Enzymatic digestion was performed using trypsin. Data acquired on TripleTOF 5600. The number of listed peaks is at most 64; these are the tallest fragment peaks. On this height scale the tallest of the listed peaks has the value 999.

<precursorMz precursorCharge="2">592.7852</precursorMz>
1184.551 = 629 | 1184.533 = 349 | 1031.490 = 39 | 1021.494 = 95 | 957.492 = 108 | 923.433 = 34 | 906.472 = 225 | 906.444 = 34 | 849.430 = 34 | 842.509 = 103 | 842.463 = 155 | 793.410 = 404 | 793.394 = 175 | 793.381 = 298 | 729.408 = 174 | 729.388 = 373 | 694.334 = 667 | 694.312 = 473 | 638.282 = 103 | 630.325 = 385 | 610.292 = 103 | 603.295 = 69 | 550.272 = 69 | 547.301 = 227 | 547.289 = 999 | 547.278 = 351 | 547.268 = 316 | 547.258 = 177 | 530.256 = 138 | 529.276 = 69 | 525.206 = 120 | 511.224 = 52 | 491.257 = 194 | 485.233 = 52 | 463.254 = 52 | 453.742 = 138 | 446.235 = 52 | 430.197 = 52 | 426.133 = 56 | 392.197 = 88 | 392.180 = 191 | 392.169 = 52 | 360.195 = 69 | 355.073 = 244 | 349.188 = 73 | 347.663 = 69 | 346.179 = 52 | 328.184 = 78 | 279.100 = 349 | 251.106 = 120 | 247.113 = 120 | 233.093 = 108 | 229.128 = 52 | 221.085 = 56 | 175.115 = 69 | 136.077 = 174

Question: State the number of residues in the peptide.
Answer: Peptide length = 10 residues.

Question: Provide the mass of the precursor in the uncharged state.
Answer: Multiplying (m/z − 1.00728) by 2 gives a neutral mass of 1183.556 Da.

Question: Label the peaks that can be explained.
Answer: 136.08 = imm(Y); 251.11 = a2; 279.10 = b2; 328.18 = internal-DIV; 347.66 = y6^2; 349.19 = y3; 360.20 = internal-IVM[Oxidation]; 392.18 = b3; 453.74 = y8^2; 463.25 = a4; 491.26 = b4; 529.28 = y5-H2O; 530.26 = y5-NH3; 547.29 = y5; 610.29 = a5; 630.33 = y6-CH4SO; 638.28 = b5; 694.31 = y6; 729.39 = y7-CH4SO; 793.38 = y7; 906.47 = y8; 923.43 = b8; 1021.49 = y9

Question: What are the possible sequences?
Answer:
1. YDIVM[Oxidation]PTSSR (confident)

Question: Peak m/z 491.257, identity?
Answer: What appears at m/z 491.257 is b4, namely the first 4 residues (YDIV), charge 1+.

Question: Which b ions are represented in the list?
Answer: b2, b3, b4, b5 and b8.